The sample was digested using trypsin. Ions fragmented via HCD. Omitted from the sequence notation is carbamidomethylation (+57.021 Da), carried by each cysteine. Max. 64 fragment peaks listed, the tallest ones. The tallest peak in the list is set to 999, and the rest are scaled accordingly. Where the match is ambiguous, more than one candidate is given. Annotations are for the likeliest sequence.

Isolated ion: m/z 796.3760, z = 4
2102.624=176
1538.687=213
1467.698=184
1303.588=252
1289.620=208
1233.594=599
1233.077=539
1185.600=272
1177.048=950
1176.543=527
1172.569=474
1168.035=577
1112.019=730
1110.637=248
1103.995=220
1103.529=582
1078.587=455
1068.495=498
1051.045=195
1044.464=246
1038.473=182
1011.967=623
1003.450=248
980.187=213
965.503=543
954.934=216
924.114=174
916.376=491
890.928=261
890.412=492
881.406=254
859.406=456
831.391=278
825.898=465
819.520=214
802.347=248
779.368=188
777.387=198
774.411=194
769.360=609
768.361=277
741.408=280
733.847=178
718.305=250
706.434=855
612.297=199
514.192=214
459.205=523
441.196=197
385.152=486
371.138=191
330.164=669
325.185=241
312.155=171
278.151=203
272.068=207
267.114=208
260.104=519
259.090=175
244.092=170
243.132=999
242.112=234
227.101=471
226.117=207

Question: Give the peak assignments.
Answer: 243.132: int LE; 244.092: int NE; 259.090: int EE; 260.104: y4-NH3++; 278.151: y2+; 312.155: b3-H2O+; 330.164: b3+; 441.196: b4-H2O+; 459.205: b4+; 718.305: b6+; 733.847: y11++; 769.360: y12++; 802.347: y6+; 825.898: y13++; 831.391: b7+; 881.406: y14-H2O++; 890.412: y14++; 916.376: y7+; 954.934: y15++; 1003.450: y16-NH3++; 1011.967: y16++; 1044.464: y8+; 1068.495: y17++; 1103.529: y18-NH3++; 1112.019: y18++; 1168.035: y19-NH3++; 1172.569: y9+; 1176.543: y19++; 1177.048: y19++ M+1; 1233.077: y20++; 1303.588: y10+

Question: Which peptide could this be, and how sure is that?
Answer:
1. TDLEMQIESLNEELAYMKKNHEEEMK - confident

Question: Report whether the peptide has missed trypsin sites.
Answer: missed=2; after K18 and K19.

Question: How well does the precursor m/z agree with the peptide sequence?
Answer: The expected m/z is 796.3727, making the error +4.1 ppm.

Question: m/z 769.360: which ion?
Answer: The peak at m/z 769.360 belongs to y12++, i.e. the last 12 residues (AYMKKNHEEEMK), charge 2+.